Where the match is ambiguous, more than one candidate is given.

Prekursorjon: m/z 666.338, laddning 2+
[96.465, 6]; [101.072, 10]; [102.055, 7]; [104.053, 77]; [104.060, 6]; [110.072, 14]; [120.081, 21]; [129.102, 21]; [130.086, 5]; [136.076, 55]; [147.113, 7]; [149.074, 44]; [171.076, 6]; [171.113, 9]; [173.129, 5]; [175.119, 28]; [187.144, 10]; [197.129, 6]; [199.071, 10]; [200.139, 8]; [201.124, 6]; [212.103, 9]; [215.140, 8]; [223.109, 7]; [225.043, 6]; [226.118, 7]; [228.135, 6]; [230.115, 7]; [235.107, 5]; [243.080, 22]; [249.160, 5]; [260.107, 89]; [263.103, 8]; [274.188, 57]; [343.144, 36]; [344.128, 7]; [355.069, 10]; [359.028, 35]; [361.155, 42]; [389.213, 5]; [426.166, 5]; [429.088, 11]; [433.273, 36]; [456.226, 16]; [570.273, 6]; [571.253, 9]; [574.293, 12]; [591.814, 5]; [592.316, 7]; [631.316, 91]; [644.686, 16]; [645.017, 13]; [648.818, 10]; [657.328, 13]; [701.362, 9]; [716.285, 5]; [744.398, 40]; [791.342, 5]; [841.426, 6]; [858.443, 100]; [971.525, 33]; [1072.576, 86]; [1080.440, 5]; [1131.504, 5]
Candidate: MQTINLGANDVR - very strong, 99%
PTMs: none | Monoisotopic mass: 1330.6663 Da | Explained intensity: 67% | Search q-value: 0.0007 | Protein match: Mitochondrial carrier protein (WBGene00109202, A0A2A6BJV7) | Location: 289-300 | Species: Pristionchus pacificus | Residues the ladder does not order: M1-Q2, A8-N9
Peak labels:
[96.465, 6] ?; [101.072, 10] immonium Q; [102.055, 7] ?; [104.053, 77] immonium M; [104.060, 6] ?; [110.072, 14] ?; [120.081, 21] ?; [129.102, 21] ?; [130.086, 5] ?; [136.076, 55] ?; [147.113, 7] ?; [149.074, 44] ?; [171.076, 6] ?; [171.113, 9] internal-LG; [173.129, 5] ?; [175.119, 28] y1; [187.144, 10] internal-TI-CO; [197.129, 6] internal-TI-H2O; [199.071, 10] ?; [200.139, 8] internal-IN-CO; [201.124, 6] ?; [212.103, 9] internal-QT-H2O; [215.140, 8] internal-TI; [223.109, 7] ?; [225.043, 6] ?; [226.118, 7] ?; [228.135, 6] internal-IN; [230.115, 7] internal-QT; [235.107, 5] ?; [243.080, 22] b2-NH3; [249.160, 5] ?; [260.107, 89] b2; [263.103, 8] ?; [274.188, 57] y2; [343.144, 36] b3-H2O; [344.128, 7] b3-NH3; [355.069, 10] ?; [359.028, 35] ?; [361.155, 42] b3; [389.213, 5] y3; [426.166, 5] ?; [429.088, 11] ?; [433.273, 36] ?; [456.226, 16] b4-H2O; [570.273, 6] b5-H2O; [571.253, 9] b5-NH3; [574.293, 12] y5; [591.814, 5] y11-H2O²⁺; [592.316, 7] y11-H2O²⁺+i; [631.316, 91] y6; [644.686, 16] ?; [645.017, 13] ?; [648.818, 10] ?; [657.328, 13] ?; [701.362, 9] b6; [716.285, 5] ?; [744.398, 40] y7; [791.342, 5] ?; [841.426, 6] ?; [858.443, 100] y8; [971.525, 33] y9; [1072.576, 86] y10; [1080.440, 5] ?; [1131.504, 5] ?

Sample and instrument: Species listed for the study: Caenorhabditis briggsae and Pristionchus pacificus. Sample details: material: whole animals (gravid adults); genotype: wild type; treatment: IgG control (rabbit IgG); time: adult; extract: immunoprecipitation. Proteolysis: trypsin. Measured on Q Exactive Plus (HCD).